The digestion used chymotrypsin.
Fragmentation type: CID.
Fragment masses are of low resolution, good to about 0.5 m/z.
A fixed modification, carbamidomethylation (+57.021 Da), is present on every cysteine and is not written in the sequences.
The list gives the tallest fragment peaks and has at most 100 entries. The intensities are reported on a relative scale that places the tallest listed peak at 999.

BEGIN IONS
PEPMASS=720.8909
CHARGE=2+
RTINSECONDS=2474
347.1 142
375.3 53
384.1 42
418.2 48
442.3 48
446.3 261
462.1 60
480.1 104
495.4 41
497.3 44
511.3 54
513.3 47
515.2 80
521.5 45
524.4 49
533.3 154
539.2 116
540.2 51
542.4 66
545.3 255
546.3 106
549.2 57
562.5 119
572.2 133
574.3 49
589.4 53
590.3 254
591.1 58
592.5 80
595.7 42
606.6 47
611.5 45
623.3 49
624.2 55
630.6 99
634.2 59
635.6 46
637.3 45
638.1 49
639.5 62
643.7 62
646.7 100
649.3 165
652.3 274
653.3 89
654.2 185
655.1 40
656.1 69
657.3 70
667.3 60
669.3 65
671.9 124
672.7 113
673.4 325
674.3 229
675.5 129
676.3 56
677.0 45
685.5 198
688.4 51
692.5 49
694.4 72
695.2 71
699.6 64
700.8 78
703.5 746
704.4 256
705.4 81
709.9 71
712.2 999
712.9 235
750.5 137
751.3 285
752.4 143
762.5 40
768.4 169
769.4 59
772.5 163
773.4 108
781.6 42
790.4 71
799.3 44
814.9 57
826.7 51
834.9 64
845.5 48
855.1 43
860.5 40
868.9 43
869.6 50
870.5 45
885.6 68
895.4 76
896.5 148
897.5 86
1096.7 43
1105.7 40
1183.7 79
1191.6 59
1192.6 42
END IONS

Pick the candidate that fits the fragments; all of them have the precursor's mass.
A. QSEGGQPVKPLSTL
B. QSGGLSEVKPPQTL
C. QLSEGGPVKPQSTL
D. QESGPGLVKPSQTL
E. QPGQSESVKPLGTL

D (QESGPGLVKPSQTL).

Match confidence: 0.99
Annotation:
m/z 545.3: y5
m/z 673.4: y6 +K
m/z 772.5: y7 +V
m/z 885.6: y8 +L
m/z 1096.7: y11 +GPG
m/z 1183.7: y12 +S
m/z 669.3: b7
m/z 768.4: b8 +V
m/z 896.5: b9 +K
m/z 384.1: b4-H2O
m/z 539.2: b6-NH3
m/z 652.3: b7-NH3
m/z 750.5: b8-H2O
m/z 751.3: b8-NH3
m/z 1191.6: b12-NH3
m/z 712.2: precursor-H2O++
m/z 540.2: b6-NH3 M+1
m/z 546.3: y5 M+1
m/z 653.3: b7-NH3 M+1
m/z 752.4: b8-NH3 M+1
m/z 769.4: b8 M+1
m/z 897.5: b9 M+1
m/z 1192.6: b12-NH3 M+1